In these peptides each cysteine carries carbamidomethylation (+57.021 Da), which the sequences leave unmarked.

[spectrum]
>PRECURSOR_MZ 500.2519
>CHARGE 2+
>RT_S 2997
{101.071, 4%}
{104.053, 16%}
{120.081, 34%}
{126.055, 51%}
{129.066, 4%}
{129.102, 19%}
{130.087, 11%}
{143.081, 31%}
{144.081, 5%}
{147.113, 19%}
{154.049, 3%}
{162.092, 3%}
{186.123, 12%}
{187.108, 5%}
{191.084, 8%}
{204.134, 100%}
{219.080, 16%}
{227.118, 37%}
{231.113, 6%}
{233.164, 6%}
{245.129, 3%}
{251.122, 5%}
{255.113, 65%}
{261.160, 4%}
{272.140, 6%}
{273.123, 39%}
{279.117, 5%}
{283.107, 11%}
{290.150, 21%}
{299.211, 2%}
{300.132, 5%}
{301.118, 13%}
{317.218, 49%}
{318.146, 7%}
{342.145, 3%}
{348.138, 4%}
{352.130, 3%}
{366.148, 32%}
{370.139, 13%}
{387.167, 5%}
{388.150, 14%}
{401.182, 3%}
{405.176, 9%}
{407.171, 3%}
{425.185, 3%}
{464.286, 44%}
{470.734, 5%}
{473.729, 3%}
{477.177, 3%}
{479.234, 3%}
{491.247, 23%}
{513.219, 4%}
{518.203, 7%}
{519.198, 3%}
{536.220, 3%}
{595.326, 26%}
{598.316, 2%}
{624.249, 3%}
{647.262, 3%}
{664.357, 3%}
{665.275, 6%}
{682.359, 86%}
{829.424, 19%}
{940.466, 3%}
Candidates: {"(ac)-QFSMFLGK": "99%"}
Formula: C47H70N10O12S
Calculated monoisotopic mass: 998.4895 Da
Matched intensity: 70%
Cleavages seen: 7 of 7
Source protein: Glutathione S-transferase Mu 3 (GSTM3, P21266)
Organism: Homo sapiens
Precursor neutral mass: 998.489 Da
Order not fixed by the main ion series: none
Peaks accounted for: imm Q = 101.071 | imm M = 104.053 | imm F = 120.081 | y(1)-H2O = 129.102 | y(1)-NH3 = 130.087 | a(1) = 143.081 | y(1) = 147.113 | y(2)-H2O = 186.123 | y(2)-NH3 = 187.108 | int SM-CO = 191.084 | y(2) = 204.134 | int SM = 219.080 | int FL-CO = 233.164 | int MF-CO = 251.122 | int FL = 261.160 | int MF = 279.117 | a(2) = 290.150 | b(2)-H2O = 300.132 | b(2)-NH3 = 301.118 | y(3) = 317.218 | b(2) = 318.146 | int FSM-H2O = 348.138 | int FSM = 366.148 | b(3)-H2O = 387.167 | b(3)-NH3 = 388.150 | b(3) = 405.176 | y(4) = 464.286 | int SMFL = 479.234 | p-H2O²⁺ = 491.247 | int FSMF = 513.219 | b(4)-H2O = 518.203 | b(4) = 536.220 | y(5) = 595.326 | b(5)-H2O = 665.275 | y(6) = 682.359 | y(7) = 829.424

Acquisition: The analysed material came from Homo sapiens. The proteins underwent trypsin digestion. Precursor fragmentation: HCD.